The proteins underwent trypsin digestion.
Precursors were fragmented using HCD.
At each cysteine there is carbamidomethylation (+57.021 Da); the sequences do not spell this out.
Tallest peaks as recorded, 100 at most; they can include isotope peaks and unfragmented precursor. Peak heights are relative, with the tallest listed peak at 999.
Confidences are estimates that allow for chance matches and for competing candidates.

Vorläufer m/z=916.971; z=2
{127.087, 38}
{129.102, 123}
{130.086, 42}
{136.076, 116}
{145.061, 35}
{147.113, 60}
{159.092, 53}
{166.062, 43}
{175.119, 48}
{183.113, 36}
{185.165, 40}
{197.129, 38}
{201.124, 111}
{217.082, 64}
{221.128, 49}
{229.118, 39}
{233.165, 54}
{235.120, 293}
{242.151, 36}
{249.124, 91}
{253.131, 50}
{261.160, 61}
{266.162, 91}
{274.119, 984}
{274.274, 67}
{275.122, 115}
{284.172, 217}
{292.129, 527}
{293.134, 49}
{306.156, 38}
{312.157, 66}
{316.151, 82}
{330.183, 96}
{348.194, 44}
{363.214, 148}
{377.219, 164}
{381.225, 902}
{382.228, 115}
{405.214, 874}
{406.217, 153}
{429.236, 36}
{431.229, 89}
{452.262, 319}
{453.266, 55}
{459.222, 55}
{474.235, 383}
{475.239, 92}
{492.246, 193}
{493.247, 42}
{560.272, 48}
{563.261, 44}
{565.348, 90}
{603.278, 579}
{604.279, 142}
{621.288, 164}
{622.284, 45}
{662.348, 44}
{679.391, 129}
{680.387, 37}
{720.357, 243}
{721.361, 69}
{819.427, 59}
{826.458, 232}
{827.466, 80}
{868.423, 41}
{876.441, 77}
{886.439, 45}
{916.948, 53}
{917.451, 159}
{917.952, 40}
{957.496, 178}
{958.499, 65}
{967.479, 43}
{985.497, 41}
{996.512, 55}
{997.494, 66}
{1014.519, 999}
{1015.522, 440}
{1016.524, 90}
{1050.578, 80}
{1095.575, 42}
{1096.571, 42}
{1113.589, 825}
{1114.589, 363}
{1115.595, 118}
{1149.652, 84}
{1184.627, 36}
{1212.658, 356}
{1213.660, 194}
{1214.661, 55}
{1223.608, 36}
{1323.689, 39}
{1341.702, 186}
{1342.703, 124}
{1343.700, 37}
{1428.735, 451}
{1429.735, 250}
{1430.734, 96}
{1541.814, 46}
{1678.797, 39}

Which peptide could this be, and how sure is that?
[Carbamyl]-TFLSEVVGMFNIAPHK
How sure: 0.99

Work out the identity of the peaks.
y1-H2O 129.102 | y1-NH3 130.086 | b1 145.061 | y1 147.113 | int LS-H2O 183.113 | int LS 201.124 | int SE 217.082 | int EV 229.118 | int FL-CO 233.165 | int PH 235.120 | int FL 261.160 | y2-H2O 266.162 | b2-H2O 274.119 | b2-H2O M+1 275.122 | y2 284.172 | b2 292.129 | b2 M+1 293.134 | int APH 306.156 | int SEV 316.151 | int FLS-H2O 330.183 | int FLS 348.194 | y3-H2O 363.214 | a3 377.219 | y3 381.225 | y3 M+1 382.228 | b3 405.214 | b3 M+1 406.217 | int LSEV 429.236 | y4 452.262 | y4 M+1 453.266 | b4-H2O 474.235 | b4-H2O M+1 475.239 | b4 492.246 | b4 M+1 493.247 | y5 565.348 | b5-H2O 603.278 | b5-H2O M+1 604.279 | b5 621.288 | y12-H2O^2 662.348 | y6 679.391 | b6 720.357 | b6 M+1 721.361 | b7 819.427 | y7 826.458 | y7 M+1 827.466 | b8 876.441 | y8 957.496 | y8 M+1 958.499 | y9-NH3 997.494 | y9 1014.519 | y9 M+1 1015.522 | y9 M+2 1016.524 | y10 1113.589 | y10 M+1 1114.589 | y10 M+2 1115.595 | y11 1212.658 | y11 M+1 1213.660 | y11 M+2 1214.661 | y12-H2O 1323.689 | y12 1341.702 | y12 M+1 1342.703 | y12 M+2 1343.700 | y13 1428.735 | y13 M+1 1429.735 | y13 M+2 1430.734 | y14 1541.814

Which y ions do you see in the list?
y1, y2, y3, y4, y5, y6, y7, y8, y9, y10, y11, y12, y13 and y14.

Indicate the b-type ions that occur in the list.
b1, b2, b3, b4, b5, b6, b7 and b8.